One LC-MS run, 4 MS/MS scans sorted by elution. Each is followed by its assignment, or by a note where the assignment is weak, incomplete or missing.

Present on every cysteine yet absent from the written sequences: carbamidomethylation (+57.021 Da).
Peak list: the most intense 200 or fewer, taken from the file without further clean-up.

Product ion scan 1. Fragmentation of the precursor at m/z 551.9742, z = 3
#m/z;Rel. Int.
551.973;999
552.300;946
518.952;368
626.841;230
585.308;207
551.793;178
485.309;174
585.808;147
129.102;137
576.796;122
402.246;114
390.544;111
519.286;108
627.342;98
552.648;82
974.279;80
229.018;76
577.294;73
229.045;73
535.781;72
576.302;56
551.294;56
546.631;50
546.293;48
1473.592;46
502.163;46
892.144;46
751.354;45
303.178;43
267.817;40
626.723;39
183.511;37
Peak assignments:
* 402.246 = y3 +QRV
* 585.308 = y10++
* 129.102 = b2++ +KK
* 485.309 = b4 +LD
* 626.841 = b11++
* 576.302 = y10-H2O++
* 576.796 = y10-NH3++
* 551.973 = precursor+++
* 577.294 = y10-NH3++ isotope
* 585.808 = y10++ isotope
* 627.342 = b11++ isotope
Ranking:
#1 KKLDPRREGGDQRV	0.60
Precursor neutral mass: 1652.901 Da

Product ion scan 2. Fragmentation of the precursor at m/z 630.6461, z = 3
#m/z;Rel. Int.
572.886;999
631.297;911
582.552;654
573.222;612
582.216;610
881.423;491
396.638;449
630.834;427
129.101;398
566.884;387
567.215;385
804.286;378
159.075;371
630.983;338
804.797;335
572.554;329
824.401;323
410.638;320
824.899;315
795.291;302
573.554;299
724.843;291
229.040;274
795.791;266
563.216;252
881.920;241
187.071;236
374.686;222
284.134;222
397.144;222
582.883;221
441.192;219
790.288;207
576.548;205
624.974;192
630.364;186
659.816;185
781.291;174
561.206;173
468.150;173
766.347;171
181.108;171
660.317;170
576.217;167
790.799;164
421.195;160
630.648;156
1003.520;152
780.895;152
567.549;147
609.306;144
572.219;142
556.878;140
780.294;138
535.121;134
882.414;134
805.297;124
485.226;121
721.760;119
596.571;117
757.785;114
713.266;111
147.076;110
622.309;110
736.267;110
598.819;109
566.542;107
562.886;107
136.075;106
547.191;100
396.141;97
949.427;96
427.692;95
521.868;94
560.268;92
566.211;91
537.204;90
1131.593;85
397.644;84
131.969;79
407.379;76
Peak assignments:
* 374.686 = y7++
* 609.306 = y12++
* 659.816 = y13++ +T
* 780.895 = y15++ +LE
* 824.401 = y16++ +S
* 881.423 = y17++ +N
* 624.974 = precursor-NH3+++
* 630.648 = precursor+++
* 630.983 = precursor+++ isotope
* 660.317 = y13++ isotope
* 824.899 = y16++ isotope
* 881.920 = y17++ isotope
Ranking:
#1 KNSLETVGTPDSGRGRSE	0.90
Precursor error: -3.9 ppm
Intensity explained: 16%
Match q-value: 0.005
Precursor neutral mass: 1888.916 Da

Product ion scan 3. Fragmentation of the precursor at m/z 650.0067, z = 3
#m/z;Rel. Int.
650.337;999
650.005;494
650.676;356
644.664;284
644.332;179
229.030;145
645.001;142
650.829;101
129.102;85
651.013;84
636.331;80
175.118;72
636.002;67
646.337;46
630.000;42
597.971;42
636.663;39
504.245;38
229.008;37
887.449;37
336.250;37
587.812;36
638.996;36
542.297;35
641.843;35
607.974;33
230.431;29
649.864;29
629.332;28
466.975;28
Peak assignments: nothing assigned
Ranking: not identified
Precursor neutral mass: 1946.998 Da

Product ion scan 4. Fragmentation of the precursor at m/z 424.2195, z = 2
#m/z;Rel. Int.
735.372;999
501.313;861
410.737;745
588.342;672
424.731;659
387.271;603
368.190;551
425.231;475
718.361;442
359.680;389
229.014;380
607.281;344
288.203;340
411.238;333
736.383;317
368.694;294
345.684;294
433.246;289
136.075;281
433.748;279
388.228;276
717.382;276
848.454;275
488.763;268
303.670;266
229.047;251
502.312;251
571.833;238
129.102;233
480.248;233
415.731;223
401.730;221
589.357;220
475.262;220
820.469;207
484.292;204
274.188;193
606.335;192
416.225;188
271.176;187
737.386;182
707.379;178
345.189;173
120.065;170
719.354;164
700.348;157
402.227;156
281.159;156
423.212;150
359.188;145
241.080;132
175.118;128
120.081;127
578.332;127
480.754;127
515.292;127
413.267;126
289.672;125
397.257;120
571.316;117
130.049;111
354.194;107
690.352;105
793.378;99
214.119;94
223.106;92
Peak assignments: nothing assigned
Ranking: unknown
Precursor neutral mass: 846.424 Da

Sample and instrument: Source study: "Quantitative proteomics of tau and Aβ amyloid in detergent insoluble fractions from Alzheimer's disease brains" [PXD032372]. Organism(s): Homo sapiens. Sarkosyl-insoluble pellets from frontal cortex of Alzheimer's disease brains were analysed by quantitative proteomics to measure amyloid-beta and tau peptides and their modifications. All runs are from AD brains; there is no control group. Sample conditions: material: frontal cortex; clinical group: Alzheimer's disease. Cleaved with Lys-N. Peptides were fragmented with HCD and the spectra were recorded on Orbitrap Eclipse.